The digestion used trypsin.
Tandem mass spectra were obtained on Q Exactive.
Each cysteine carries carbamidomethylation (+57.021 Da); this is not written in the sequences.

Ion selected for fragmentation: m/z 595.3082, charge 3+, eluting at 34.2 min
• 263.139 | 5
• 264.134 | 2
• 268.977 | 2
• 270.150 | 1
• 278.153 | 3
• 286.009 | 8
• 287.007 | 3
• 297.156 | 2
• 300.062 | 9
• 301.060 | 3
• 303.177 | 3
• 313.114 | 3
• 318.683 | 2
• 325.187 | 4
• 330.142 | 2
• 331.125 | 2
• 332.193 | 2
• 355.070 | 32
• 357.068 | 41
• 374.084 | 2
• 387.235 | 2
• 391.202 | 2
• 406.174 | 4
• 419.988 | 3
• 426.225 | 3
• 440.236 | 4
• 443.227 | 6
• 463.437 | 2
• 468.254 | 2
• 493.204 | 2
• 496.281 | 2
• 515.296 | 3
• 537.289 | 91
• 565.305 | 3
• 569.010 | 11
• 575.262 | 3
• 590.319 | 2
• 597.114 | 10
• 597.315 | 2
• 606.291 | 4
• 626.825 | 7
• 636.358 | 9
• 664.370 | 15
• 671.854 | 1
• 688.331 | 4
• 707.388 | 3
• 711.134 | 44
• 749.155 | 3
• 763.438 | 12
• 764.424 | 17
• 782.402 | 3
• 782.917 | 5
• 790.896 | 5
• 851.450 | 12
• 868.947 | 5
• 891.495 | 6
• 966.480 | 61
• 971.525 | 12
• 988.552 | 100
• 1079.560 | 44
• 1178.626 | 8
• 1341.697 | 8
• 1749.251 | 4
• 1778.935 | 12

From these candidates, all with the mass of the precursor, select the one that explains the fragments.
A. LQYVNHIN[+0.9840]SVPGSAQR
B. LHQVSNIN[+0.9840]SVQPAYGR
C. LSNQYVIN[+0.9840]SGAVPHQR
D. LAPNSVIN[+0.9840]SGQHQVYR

C = LSNQYVIN[+0.9840]SGAVPHQR.

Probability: 99%
Ions assigned:
y2 +QR 303.177
y3 +H 440.236
y4 +P 537.289
y5 +V 636.358
y5++ 318.683
y6 +A 707.388
y7 +G 764.424
y8 +S 851.450
y8++ 426.225
y9 +N[+0.9840] 966.480
y10 +I 1079.560
y11 +V 1178.626
y12 +Y 1341.697
b4 443.227
b5 +Y 606.291
b3-H2O 297.156
b6-NH3 688.331
YV internal 263.139
GAVP internal 325.187
SNQ internal 330.142
N[+0.9840]SGA internal 331.125
NQY internal 406.174
SNQY internal 493.204